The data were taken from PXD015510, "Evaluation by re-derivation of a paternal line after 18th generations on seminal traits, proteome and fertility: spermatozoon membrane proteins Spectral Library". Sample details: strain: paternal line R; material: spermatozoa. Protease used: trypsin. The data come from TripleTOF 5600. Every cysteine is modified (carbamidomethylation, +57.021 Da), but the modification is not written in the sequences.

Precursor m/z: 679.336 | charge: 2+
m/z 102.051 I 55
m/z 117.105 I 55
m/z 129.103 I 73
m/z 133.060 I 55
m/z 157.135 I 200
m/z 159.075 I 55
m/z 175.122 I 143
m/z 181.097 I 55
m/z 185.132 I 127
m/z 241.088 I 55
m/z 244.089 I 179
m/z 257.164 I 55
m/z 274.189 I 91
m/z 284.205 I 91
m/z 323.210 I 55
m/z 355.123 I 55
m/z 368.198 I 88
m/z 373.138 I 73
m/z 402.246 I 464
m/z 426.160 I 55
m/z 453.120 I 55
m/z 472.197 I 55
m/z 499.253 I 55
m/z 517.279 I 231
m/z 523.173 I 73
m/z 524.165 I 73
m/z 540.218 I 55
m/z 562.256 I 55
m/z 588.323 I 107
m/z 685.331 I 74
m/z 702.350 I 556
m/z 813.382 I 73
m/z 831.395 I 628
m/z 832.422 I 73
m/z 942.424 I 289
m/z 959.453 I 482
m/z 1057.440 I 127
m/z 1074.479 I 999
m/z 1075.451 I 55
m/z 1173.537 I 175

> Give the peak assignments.
m/z 175.122: y1 +R
m/z 274.189: y2 +V
m/z 402.246: y3 +Q
m/z 517.279: y4 +D
m/z 702.350: y6 +NA
m/z 831.395: y7 +E
m/z 959.453: y8 +Q
m/z 1074.479: y9 +D
m/z 1173.537: y10 +V
m/z 257.164: y2-NH3
m/z 499.253: y4-H2O
m/z 685.331: y6-NH3
m/z 813.382: y7-H2O
m/z 942.424: y8-NH3
m/z 1057.440: y9-NH3
m/z 157.135: a2
m/z 355.123: internal DQE-H2O
m/z 373.138: internal DQE

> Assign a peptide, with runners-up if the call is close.
LAVDQENADQVR
P(correct): 99%
Other possibilities: none